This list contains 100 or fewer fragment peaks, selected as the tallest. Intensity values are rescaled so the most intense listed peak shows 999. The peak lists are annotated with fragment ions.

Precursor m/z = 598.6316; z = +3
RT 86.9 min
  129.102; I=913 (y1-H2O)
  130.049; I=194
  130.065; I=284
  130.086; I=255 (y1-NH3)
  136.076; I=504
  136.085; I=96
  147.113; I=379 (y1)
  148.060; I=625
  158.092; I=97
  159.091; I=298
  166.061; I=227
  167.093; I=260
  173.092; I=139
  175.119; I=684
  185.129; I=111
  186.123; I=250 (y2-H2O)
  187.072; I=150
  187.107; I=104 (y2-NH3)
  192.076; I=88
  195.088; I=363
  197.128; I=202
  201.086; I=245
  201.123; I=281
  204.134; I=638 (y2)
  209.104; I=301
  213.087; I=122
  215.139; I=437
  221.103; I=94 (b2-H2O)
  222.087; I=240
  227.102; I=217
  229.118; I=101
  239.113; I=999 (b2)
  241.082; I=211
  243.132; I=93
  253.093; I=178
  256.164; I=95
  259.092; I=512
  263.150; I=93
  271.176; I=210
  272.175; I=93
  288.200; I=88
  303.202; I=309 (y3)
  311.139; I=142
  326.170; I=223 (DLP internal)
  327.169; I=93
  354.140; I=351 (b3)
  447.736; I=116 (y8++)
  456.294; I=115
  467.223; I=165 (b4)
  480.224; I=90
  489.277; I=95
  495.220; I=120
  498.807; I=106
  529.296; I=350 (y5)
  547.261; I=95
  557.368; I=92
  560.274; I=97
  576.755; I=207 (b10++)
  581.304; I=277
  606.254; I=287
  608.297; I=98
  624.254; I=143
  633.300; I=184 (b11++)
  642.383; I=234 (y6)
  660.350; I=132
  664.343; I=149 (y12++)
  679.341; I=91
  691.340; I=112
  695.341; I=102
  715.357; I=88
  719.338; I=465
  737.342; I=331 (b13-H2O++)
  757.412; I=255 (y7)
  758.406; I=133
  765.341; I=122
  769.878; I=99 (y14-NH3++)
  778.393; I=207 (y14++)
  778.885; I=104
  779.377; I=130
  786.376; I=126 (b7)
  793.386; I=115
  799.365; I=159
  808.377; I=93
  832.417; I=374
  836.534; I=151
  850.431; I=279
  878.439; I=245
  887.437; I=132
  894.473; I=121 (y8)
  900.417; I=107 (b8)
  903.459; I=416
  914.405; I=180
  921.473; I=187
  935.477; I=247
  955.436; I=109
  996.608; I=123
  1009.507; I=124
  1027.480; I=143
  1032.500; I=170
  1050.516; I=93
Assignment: THDITFANHDLPEVGK
Confidence: 0.99
Mods: none
Theoretical neutral mass: 1792.8744 Da
Error: -0.8 ppm
Share of listed intensity explained: 33%
Bond coverage: 11 of 15
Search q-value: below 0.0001
Neutral mass: 1792.873 Da

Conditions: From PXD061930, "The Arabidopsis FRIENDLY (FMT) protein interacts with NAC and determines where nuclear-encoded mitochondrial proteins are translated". The sample comes from Arabidopsis thaliana. Conditions of this sample: material: seedlings; time: 8 days growth, 6 h biotin labelling; medium: liquid medium; extract: streptavidin-purified biotinylated proteins, on-bead trypsin digest. The proteins underwent trypsin digestion. Analysis was carried out on Q Exactive Plus.